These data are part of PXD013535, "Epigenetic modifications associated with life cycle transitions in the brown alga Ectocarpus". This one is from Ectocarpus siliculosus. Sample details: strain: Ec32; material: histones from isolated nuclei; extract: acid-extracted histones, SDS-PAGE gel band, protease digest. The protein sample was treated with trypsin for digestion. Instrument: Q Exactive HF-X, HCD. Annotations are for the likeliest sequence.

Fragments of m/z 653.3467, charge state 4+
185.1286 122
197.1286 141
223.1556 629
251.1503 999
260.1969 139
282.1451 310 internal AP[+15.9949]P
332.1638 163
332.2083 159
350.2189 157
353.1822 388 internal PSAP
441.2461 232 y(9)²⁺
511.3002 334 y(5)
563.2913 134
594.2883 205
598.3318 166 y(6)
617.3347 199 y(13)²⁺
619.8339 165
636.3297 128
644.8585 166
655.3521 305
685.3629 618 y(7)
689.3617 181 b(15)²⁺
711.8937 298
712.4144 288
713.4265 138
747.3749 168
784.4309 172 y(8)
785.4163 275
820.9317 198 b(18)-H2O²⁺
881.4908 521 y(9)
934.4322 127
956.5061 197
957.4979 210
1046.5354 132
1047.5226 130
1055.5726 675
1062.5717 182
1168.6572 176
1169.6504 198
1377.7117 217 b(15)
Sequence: VTDPASVGRPSAPAAP[+15.9949]PAAPVSSPAAPR (less likely); alternatively VTDPASVGRPSAPAAPP[+15.9949]AAPVSSPAAPR (less likely)
The peaks do not settle the modification site.
Measured neutral mass: 2609.358 Da